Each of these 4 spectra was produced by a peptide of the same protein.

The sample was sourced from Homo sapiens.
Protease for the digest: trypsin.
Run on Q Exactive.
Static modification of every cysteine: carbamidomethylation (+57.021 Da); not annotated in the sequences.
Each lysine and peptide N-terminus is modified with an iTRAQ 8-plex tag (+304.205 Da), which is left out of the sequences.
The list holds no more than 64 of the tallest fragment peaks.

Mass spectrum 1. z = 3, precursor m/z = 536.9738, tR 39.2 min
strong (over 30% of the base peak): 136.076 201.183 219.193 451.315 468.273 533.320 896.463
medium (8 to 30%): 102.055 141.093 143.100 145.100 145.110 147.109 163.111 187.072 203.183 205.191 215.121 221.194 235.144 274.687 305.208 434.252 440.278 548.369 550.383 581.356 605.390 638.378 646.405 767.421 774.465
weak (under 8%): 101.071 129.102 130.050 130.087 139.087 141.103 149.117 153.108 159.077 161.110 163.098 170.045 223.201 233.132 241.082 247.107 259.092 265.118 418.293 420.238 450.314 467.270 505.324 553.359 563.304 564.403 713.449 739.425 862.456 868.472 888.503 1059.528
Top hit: YLGEEYVK - 99%
Fragment annotation:
Imm-E 102.055
Imm-Y 136.076
int. GE-CO 159.077
int. GE 187.072
int. EE-H2O 241.082
int. EE 259.092
tag ion 305.208
a1 440.278
y1 451.315
b1 468.273
y2 550.383
a2 553.359
b2 581.356
b3 638.378
y3 713.449
a4 739.425
b4 767.421
a5 868.472
b5 896.463
b6 1059.528
Further peaks fit a co-eluting peptide: EVLQNLGPK [z=3] - b2 533.320, y2 548.369, y3 605.390, b3 646.405, b4 774.465, b5 888.503

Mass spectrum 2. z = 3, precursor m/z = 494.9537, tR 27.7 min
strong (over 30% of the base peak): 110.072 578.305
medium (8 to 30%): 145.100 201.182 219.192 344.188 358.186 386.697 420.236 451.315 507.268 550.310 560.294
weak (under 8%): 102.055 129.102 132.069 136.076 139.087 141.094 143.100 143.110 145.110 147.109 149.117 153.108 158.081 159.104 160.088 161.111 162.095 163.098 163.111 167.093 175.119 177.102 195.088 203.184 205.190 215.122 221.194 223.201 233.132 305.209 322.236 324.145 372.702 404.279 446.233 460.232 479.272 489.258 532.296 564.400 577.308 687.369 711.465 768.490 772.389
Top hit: DSAHGFLK - 99%
Fragment annotation:
Imm-H 110.072
int. HG-CO 167.093
int. HG 195.088
tag ion 305.209
b4++ 358.186
b5++ 386.697
b1 420.236
y1 451.315
b6++ 460.232
a2 479.272
b2-H2O 489.258
b2 507.268
a3 550.310
b3-H2O 560.294
y2 564.400
b3 578.305
y3 711.465
y4 768.490
b5 772.389

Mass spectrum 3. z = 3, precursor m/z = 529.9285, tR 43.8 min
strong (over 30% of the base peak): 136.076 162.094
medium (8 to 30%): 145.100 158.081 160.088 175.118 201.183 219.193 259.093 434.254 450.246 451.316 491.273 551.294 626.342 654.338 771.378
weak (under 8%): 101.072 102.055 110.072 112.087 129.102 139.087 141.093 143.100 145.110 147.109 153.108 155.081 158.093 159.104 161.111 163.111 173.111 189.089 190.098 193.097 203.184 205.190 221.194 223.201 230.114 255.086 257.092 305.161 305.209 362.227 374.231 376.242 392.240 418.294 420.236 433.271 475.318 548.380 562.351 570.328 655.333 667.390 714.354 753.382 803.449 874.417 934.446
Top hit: EGYYGYTGAFR - 99%
Fragment annotation:
Imm-E 102.055
Imm-R-NH3 112.087
Imm-Y 136.076
y1-NH3 158.093
y1 175.118
int. TGA 230.114
y2-NH3 305.161
b1 434.254
y4 450.246
b2 491.273
y5 551.294
a3 626.342
b3 654.338
y6 714.354
y7 771.378
b5 874.417
y8 934.446

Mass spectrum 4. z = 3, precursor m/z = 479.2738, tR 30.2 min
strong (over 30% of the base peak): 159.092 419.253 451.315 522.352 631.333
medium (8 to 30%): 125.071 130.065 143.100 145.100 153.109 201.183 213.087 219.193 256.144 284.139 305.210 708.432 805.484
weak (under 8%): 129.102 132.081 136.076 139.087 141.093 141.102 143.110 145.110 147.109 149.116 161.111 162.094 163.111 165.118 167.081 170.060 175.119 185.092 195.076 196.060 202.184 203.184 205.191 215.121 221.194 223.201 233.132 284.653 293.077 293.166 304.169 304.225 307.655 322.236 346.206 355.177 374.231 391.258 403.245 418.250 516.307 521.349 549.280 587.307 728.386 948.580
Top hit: NPDPWAK - 99%
Fragment annotation:
Imm-W 159.092
int. PD-CO 185.092
int. PD 213.087
int. PW-CO 256.144
int. PW 284.139
tag ion 305.210
y3-NH3++ 346.206
int. PWA 355.177
a1 391.258
y4++ 403.245
b1 419.253
y1 451.315
b2 516.307
y2 522.352
b3 631.333
y3 708.432
b4 728.386
y4 805.484

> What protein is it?
Serotransferrin (TF, P02787).

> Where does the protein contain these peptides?
DSAHGFLK (316-323), EGYYGYTGAFR (531-541), NPDPWAK (565-571), YLGEEYVK (669-676).

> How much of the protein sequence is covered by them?
In residues: 34 of 698, or 5%.